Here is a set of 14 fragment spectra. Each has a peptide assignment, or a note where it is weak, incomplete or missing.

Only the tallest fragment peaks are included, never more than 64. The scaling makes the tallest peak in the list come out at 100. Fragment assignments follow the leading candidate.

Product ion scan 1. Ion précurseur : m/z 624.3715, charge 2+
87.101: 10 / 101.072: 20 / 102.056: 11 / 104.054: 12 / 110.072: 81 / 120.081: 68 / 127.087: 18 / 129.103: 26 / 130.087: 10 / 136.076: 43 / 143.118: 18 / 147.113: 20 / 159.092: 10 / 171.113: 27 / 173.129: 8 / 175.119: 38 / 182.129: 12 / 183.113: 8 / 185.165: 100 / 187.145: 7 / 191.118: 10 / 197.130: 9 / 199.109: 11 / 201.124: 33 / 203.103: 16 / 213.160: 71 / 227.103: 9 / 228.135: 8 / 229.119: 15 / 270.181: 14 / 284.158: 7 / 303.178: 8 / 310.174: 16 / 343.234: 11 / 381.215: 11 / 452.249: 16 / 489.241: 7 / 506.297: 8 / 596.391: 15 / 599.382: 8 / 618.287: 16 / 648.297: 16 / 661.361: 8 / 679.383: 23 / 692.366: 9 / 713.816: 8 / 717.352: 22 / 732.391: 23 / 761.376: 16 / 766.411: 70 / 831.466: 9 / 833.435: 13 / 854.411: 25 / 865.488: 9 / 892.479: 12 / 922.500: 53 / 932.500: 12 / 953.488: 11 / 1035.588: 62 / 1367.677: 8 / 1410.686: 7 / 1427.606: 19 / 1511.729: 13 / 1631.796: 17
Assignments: y1-H2O 129.103; y1-NH3 130.087; immonium Y 136.076; y1 147.113; a2 185.165; b2 213.160; int GGI 228.135; int VLG 270.181; y2 310.174; y3 381.215; y4 452.249; y7 679.383; y8 766.411; y9 865.488; y10 922.500; y11 1035.588
Assignment: IVLGVSGGIAAYK (near certain)
Monoisotopic mass: 1246.7285 Da; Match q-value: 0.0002

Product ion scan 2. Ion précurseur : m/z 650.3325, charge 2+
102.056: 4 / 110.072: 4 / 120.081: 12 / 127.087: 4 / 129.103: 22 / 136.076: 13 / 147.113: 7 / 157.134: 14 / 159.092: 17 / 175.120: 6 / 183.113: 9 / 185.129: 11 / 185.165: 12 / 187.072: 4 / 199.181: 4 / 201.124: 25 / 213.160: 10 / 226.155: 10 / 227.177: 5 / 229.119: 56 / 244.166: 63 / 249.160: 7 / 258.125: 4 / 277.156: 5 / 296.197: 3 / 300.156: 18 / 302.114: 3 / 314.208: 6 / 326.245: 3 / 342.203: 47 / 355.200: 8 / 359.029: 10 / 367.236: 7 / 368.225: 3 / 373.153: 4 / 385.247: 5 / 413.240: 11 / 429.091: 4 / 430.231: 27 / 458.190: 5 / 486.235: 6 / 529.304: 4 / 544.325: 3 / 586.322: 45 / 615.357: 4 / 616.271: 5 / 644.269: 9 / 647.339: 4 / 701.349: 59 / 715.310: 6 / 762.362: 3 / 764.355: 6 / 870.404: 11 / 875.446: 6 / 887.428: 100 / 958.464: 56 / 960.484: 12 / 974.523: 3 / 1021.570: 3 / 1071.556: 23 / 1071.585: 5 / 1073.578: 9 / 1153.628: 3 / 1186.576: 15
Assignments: immonium E 102.056; y1-H2O 129.103; y1 147.113; int LA-CO 157.134; immonium W 159.092; int LA 185.129; int GE 187.072; a2 201.124; y2-H2O 226.155; b2 229.119; y2 244.166; int AW 258.125; int DLA 300.156; int WD 302.114; a3 314.208; b3 342.203; y3-H2O 355.200; int AWD 373.153; a4 385.247; b4 413.240; y4 430.231; int DLAW 486.235; y5 529.304; y6 586.322; y7 701.349; y8-NH3 870.404; y8 887.428; y9 958.464; y10 1071.556; y11 1186.576
Assignment: LDLAWDGVGEPK (near certain)
Monoisotopic mass: 1298.6507 Da; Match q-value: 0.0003

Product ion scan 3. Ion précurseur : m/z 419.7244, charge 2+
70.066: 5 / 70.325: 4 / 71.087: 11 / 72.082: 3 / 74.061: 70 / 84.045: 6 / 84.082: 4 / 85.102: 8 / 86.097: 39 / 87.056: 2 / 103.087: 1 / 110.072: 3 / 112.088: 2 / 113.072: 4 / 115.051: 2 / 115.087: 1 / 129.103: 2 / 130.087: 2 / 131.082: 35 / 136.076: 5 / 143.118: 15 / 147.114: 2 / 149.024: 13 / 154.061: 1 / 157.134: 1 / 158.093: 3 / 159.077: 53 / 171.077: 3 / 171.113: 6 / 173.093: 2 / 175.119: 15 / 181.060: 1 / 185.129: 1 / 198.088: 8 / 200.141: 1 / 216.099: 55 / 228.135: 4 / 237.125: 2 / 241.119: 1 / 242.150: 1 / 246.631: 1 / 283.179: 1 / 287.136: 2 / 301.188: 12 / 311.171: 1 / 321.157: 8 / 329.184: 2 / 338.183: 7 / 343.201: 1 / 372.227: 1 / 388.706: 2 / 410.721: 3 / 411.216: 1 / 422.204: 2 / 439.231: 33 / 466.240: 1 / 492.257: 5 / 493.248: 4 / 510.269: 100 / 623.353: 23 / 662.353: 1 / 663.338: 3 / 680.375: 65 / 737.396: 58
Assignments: a1 74.061; immonium L/I 86.097; int GG-CO 87.056; immonium R-NH3 112.088; int GG 115.051; a2 131.082; immonium Y 136.076; int GL-CO 143.118; int LA-CO 157.134; y1-NH3 158.093; b2 159.077; int GL 171.113; int AT 173.093; y1 175.119; int LA 185.129; b3-H2O 198.088; b3 216.099; int GGL 228.135; int GLA 242.150; y4-H2O^2+ 246.631; a4 301.188; b4-H2O 311.171; y2-NH3 321.157; b4 329.184; y2 338.183; int GLAT 343.201; precursor-H2O^2+ 410.721; precursor-NH3^2+ 411.216; y3-NH3 422.204; y3 439.231; y4-H2O 492.257; y4 510.269; y5 623.353; y6 680.375; y7 737.396
Assignment: TGGLATYR (near certain)
Monoisotopic mass: 837.4345 Da; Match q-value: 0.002

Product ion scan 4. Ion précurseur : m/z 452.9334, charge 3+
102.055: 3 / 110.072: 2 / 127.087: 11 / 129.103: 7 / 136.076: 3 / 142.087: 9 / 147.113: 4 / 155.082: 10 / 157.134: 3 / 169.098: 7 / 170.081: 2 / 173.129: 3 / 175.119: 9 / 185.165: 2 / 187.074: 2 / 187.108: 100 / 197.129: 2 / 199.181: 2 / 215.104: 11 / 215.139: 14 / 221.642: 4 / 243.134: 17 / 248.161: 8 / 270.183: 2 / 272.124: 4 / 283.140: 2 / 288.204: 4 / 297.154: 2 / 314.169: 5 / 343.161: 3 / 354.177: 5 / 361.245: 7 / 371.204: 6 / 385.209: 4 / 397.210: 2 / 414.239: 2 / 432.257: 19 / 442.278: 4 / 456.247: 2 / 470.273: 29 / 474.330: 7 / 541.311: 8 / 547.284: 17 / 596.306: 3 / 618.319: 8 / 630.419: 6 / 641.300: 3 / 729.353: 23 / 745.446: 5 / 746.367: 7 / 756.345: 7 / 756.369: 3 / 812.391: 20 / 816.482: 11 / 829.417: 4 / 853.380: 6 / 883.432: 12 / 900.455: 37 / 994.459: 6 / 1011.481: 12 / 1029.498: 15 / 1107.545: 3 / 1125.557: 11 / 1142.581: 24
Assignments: y1-H2O 129.103; y1 147.113; y2 248.161; b4-NH3 354.177; y3 361.245; b4 371.204; a5 442.278; b5 470.273; y4 474.330; b6 541.311; y6 630.419; y7 745.446; y8 816.482
Assignment: KAGNVAADGVIITK (near certain)
Monoisotopic mass: 1355.7773 Da; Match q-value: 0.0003

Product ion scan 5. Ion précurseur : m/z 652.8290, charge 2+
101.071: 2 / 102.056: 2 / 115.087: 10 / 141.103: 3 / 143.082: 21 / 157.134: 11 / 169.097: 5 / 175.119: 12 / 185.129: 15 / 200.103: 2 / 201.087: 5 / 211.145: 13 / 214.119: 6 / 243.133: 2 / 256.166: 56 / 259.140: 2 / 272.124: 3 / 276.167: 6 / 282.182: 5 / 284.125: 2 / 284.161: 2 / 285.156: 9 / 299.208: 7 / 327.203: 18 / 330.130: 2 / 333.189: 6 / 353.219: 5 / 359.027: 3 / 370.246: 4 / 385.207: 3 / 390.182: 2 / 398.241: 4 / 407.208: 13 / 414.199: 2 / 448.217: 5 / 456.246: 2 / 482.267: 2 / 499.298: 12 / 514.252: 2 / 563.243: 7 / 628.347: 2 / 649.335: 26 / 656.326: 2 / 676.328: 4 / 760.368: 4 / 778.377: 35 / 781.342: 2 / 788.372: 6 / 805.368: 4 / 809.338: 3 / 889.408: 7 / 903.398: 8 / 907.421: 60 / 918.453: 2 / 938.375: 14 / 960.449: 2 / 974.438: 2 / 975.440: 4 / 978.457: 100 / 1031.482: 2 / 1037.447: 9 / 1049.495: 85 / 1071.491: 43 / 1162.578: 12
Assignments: immonium E 102.056; a2 115.087; b2 143.082; int AL-CO 157.134; y1 175.119; int AL 185.129; int AE 201.087; int EL 243.133; b3 256.166; y2-NH3 259.140; int AAE 272.124; y2 276.167; a4 299.208; b4 327.203; int AEE 330.130; a5 370.246; int LAAE 385.207; y3-NH3 390.182; b5 398.241; y3 407.208; y5 649.335; b7 656.326; y6-H2O 760.368; y6 778.377; y7-H2O 889.408; y7 907.421; y8-H2O 960.449; y8 978.457; y9-H2O 1031.482; y9 1049.495; y10 1162.578
Assignment: AALAAEELEMTR (near certain)
Monoisotopic mass: 1303.6442 Da; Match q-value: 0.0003

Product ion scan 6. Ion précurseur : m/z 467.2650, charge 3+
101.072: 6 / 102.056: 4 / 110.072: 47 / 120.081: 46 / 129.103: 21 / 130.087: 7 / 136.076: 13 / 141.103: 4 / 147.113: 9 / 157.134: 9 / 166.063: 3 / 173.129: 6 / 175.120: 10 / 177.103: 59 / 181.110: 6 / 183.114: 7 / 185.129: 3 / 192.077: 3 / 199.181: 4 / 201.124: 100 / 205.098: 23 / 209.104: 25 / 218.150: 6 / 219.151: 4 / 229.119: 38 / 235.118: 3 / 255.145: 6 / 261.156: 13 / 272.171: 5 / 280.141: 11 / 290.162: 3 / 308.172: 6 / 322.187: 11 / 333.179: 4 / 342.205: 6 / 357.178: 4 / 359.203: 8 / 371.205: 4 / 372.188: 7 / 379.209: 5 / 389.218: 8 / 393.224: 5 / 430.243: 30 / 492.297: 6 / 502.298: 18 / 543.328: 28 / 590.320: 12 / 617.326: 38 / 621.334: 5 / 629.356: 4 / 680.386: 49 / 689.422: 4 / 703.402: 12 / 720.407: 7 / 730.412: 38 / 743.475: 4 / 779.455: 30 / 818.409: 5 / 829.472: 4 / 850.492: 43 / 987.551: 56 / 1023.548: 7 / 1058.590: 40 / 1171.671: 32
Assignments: immonium H 110.072; int LA-CO 157.134; y1 175.120; int AH-CO 181.110; int LA 185.129; a2 201.124; int AH 209.104; b2 229.119; y2-NH3 255.145; y2 272.171; int AHA 280.141; int HAV 308.172; int LAH 322.187; b3 342.205; y3 359.203; int AHAV 379.209; int LAHA 393.224; y4 430.243; y5 543.328; b6 621.334; y6 680.386; b7 720.407; y7 779.455; y8 850.492; y9 987.551; y10 1058.590; y11 1171.671
Assignment: DLLAHAVHLASPR (near certain)
Monoisotopic mass: 1398.7732 Da; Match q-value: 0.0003

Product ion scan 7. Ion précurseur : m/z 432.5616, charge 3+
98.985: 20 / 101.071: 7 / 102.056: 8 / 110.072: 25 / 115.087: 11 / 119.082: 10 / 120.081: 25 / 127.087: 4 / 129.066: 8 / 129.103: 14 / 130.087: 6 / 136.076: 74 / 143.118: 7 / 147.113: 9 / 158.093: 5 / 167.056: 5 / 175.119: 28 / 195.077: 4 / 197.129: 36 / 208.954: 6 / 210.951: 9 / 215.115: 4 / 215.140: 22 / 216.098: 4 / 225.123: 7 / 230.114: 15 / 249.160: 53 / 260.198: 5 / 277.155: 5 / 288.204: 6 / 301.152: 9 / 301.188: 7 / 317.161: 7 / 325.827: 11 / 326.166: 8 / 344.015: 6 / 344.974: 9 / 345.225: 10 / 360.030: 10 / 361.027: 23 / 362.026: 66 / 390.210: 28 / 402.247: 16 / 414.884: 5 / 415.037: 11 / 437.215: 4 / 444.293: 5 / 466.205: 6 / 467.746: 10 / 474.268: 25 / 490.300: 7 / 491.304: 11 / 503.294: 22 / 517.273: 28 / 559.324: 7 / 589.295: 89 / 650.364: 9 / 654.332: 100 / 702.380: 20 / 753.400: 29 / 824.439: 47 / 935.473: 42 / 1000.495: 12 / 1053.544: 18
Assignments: immonium Q 101.071; a1 102.056; immonium H 110.072; y1-NH3 158.093; y1 175.119; a2 215.140; b2-H2O 225.123; y2 288.204; int TQA 301.152; b7^2+ 390.210; y3 402.247; int VHDN 466.205; y8-H2O^2+ 467.746; y4 517.273; y5 654.332; y6 753.400; y7 824.439; y8-NH3 935.473; y9 1053.544
Assignment: ELTQAVHDNLR (near certain)
Monoisotopic mass: 1294.6630 Da; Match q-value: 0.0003

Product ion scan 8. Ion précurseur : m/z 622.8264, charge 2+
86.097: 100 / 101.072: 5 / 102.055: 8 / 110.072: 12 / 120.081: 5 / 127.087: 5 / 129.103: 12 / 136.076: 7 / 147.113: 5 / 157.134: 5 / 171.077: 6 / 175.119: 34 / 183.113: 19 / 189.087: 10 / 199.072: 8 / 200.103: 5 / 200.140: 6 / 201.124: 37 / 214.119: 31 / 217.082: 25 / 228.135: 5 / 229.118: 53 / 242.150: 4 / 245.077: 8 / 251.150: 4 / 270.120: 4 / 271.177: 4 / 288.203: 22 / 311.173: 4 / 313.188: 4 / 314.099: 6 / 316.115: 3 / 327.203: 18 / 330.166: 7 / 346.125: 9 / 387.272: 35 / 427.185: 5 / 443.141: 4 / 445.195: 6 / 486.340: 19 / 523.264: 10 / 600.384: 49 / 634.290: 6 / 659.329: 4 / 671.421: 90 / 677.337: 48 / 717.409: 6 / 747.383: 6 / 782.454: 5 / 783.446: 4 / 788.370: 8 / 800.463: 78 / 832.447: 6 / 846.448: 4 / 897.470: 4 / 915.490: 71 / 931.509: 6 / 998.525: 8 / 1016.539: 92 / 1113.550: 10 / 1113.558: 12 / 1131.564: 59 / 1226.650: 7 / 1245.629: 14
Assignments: immonium L/I 86.097; immonium E 102.055; y1 175.119; int DT-CO 189.087; int DT-H2O 199.072; a2 201.124; int NV 214.119; int DT 217.082; b2 229.118; int DE 245.077; y2-NH3 271.177; y2 288.203; int NVV 313.188; int DEA 316.115; b3 330.166; int TDE 346.125; y3 387.272; b4-H2O 427.185; b4 445.195; y4 486.340; y5 600.384; y6 671.421; y7-H2O 782.454; y7 800.463; y8 915.490; y9-H2O 998.525; y9 1016.539; y10-H2O 1113.550; y10 1131.564
Assignment: LDTDEANVVLR (near certain)
Monoisotopic mass: 1243.6408 Da; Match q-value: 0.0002

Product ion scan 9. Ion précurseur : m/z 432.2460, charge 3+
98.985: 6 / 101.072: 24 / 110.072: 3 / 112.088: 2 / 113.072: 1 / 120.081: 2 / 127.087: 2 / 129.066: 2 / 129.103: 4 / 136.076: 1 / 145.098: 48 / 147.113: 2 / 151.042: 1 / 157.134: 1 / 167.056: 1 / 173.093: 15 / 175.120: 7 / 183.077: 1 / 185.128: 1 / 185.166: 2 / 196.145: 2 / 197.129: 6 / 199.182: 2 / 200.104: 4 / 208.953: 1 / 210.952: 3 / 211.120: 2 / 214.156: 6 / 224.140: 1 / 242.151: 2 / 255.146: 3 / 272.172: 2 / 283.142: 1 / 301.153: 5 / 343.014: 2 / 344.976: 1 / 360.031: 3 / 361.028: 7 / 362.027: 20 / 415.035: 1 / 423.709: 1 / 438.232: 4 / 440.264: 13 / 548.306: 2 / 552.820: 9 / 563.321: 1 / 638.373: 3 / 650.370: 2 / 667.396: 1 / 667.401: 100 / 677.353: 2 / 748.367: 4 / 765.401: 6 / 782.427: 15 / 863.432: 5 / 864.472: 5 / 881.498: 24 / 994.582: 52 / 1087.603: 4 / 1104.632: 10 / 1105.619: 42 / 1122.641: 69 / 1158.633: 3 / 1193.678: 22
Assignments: immonium Q 101.072; immonium R-NH3 112.088; a2 145.098; b2 173.093; y1 175.120; int AQ 200.104; int QI-CO 214.156; int QI 242.151; y2-NH3 255.146; y2 272.172; b3-H2O 283.142; b3 301.153; y4 440.264; y10-H2O^2+ 552.820; y6-NH3 650.370; y6 667.401; y7-NH3 765.401; y7 782.427; y8-NH3 864.472; y8 881.498; y9 994.582; y10-H2O 1104.632; y10-NH3 1105.619; y10 1122.641; y11 1193.678
Assignment: TAQIVDARPAPR (near certain)
Monoisotopic mass: 1293.7153 Da; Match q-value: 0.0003

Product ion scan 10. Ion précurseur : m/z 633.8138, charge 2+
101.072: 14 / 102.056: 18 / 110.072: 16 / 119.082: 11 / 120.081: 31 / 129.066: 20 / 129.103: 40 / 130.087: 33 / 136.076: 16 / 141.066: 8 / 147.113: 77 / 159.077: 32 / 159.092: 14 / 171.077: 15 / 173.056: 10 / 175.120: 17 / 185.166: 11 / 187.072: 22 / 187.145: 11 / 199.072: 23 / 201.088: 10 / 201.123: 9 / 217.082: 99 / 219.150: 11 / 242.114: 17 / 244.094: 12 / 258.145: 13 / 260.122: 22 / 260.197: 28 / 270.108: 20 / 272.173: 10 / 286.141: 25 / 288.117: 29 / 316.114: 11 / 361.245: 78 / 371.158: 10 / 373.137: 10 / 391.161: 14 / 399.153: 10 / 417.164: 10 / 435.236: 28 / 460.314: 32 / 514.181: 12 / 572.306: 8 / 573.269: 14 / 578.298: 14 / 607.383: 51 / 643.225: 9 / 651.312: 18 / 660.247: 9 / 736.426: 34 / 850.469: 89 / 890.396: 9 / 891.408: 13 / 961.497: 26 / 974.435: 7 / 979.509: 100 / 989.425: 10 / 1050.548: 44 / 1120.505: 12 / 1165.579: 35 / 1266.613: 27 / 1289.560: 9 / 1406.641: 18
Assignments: a1 101.072; immonium F 120.081; y1-H2O 129.103; y1-NH3 130.087; y1 147.113; y2 260.197; y3 361.245; b3 391.161; b8-H2O 989.425; b9 1120.505; precursor 1266.613
Assignment: QFDNC(+57.02)QLTIK (very likely)
Monoisotopic mass: 1265.6074 Da; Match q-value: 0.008

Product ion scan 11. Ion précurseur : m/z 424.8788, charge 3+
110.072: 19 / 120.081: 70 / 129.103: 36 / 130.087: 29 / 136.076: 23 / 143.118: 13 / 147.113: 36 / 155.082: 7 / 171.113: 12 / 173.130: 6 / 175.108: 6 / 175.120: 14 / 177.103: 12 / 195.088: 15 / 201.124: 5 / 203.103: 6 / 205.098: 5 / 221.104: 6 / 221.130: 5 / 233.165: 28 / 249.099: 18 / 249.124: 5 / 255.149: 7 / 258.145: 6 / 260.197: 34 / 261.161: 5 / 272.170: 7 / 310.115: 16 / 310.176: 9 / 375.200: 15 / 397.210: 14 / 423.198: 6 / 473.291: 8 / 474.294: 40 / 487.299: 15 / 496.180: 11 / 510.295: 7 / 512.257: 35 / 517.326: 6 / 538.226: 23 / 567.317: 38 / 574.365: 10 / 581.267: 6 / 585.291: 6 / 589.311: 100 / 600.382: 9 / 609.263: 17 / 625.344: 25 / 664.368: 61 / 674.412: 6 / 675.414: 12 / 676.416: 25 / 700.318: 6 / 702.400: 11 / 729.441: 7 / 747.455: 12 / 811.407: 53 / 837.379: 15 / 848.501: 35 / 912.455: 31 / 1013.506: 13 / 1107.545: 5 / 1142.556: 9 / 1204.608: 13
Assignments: immonium H 110.072; y1-H2O 129.103; y1-NH3 130.087; immonium Y 136.076; y1 147.113; b2 195.088; int GLS 258.145; b3 310.115; y2 310.176; y3 397.210; b4 423.198; y4 510.295; b5 538.226; y5 567.317; a6 581.267; b6 609.263; y6 664.368
Assignment: GHDIDAPGLSYK (near certain)
Monoisotopic mass: 1271.6146 Da; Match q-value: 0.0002

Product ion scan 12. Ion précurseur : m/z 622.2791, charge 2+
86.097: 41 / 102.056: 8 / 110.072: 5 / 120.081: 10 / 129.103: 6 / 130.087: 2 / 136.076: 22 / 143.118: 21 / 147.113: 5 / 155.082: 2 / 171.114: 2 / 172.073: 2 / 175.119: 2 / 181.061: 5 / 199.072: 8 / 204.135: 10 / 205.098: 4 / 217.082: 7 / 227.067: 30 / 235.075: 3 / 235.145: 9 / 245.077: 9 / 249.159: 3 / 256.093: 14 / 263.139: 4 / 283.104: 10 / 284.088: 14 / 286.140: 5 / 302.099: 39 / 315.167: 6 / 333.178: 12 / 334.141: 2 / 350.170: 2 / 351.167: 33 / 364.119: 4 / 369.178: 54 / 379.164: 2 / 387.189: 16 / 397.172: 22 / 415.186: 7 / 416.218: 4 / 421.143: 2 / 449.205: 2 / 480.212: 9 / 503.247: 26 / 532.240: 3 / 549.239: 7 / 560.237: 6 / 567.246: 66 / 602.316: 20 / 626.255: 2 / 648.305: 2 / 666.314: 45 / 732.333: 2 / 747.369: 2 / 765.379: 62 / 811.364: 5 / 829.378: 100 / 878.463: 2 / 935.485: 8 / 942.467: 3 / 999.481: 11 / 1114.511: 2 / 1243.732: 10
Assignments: immonium L/I 86.097; a1 102.056; y1-H2O 129.103; y1-NH3 130.087; immonium Y 136.076; int GI-CO 143.118; y1 147.113; int GI 171.114; y2 204.135; a2 217.082; b2-H2O 227.067; int SM(+15.99) 235.075; int YV-CO 235.145; b2 245.077; int YV 263.139; b3-H2O 284.088; int DGI 286.140; b3 302.099; y3-H2O 315.167; y3 333.178; int VSM(+15.99) 334.141; int YVS 350.170; int SM(+15.99)E 364.119; a4 387.189; b4-H2O 397.172; b4 415.186; y4-CH4SO 416.218; int SM(+15.99)EG 421.143; int DGIY 449.205; y4 480.212; y5-CH4SO 503.247; y5-H2O 549.239; b5-H2O 560.237; y5 567.246; y6-CH4SO 602.316; y6-H2O 648.305; y6 666.314; y7-CH4SO 765.379; y7-H2O 811.364; y7 829.378; y8-CH4SO 878.463; y9-CH4SO 935.485; y8 942.467; y9 999.481; y10 1114.511
Assignment: EDGIYVSM(+15.99)EGK (near certain)
Monoisotopic mass: 1242.5438 Da; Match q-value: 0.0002

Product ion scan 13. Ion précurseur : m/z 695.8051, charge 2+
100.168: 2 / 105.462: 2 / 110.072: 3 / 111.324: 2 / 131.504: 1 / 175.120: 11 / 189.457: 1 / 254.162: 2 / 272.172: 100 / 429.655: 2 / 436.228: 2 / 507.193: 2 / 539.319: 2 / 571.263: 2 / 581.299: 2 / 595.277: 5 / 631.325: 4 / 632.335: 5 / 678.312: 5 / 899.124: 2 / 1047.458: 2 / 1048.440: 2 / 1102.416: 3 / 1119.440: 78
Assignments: y1 175.120; y2-H2O 254.162; y2 272.172; b9-NH3 1102.416; b9 1119.440
Assignment: EMRDQSQEDPR (toss-up)

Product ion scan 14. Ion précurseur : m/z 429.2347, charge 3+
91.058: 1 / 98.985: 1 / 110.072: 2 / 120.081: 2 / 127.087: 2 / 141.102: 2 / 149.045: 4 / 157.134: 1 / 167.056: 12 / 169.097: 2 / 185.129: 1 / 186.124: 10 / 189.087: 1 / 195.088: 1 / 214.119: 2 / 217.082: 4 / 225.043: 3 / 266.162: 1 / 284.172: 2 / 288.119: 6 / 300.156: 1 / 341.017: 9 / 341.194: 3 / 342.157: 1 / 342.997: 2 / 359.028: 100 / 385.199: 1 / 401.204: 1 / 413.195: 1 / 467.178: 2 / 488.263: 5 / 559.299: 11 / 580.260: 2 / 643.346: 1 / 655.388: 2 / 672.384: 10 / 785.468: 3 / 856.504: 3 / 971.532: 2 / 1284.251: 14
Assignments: immonium H 110.072; immonium F 120.081; a2 186.124; b2 214.119; y2-H2O 266.162; y2 284.172; int TDA 288.119; int DAL 300.156; y3 341.194; int FGH 342.157; int TDAL 401.204; int AFGH 413.195; y4 488.263; y5 559.299; precursor^2+ 643.346; y6 672.384; y7 785.468; y8 856.504; y9 971.532
Assignment: NVTDALLAFGHK (near certain)
Monoisotopic mass: 1284.6826 Da; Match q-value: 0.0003

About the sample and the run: Sampled organism(s): Enterobacter cloacae. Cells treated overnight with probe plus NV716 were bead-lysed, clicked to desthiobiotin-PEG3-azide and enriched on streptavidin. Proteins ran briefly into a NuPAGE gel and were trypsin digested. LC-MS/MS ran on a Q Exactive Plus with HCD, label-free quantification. The proteins underwent trypsin digestion. Acquired on Q Exactive Plus. Multiply charged fragments may be listed at their singly charged m/z, since the data were charge-deconvoluted.